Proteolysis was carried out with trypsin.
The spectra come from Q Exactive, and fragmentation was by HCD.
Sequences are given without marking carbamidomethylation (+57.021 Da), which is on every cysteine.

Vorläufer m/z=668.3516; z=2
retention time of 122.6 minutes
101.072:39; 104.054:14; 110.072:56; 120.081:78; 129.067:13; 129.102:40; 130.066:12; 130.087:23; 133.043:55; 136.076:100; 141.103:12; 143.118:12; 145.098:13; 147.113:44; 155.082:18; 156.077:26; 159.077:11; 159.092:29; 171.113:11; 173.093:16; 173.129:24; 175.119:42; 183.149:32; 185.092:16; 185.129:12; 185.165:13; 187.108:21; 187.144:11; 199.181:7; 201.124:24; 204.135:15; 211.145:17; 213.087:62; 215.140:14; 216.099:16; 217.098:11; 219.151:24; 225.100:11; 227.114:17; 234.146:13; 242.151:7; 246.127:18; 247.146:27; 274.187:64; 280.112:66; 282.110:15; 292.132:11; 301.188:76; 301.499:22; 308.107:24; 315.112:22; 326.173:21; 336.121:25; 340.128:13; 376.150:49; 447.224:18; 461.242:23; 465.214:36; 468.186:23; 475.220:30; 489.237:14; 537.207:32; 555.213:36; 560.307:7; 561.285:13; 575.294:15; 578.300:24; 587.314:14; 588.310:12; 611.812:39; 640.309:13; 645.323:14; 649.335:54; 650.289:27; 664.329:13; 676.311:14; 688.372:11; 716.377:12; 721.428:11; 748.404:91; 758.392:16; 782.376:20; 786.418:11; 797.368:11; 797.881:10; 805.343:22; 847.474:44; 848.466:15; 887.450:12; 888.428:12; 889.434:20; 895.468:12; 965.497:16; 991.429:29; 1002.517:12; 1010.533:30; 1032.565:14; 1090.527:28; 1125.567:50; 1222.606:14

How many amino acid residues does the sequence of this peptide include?
Peptide length = 12 residues.

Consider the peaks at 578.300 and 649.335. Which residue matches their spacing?
It works out to 71.035, which fits alanine (A) (residue mass 71.037).

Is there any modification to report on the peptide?
No, there is none to report.

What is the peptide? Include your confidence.
LPDYVVAICASK (firm)

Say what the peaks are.
129.102 (y1-H2O); 130.087 (y1-NH3); 133.043 (immonium C(cam)); 136.076 (immonium Y); 147.113 (y1); 183.149 (a2); 211.145 (b2); 234.146 (y2); 326.173 (b3); 376.150 (internal-PDY); 461.242 (a4); 465.214 (y4); 475.220 (internal-PDYV); 489.237 (b4); 560.307 (a5); 578.300 (y5); 588.310 (b5); 611.812 (y11^2); 645.323 (internal-PDYVVA); 649.335 (y6); 748.404 (y7); 847.474 (y8); 1010.533 (y9); 1125.567 (y10); 1222.606 (y11)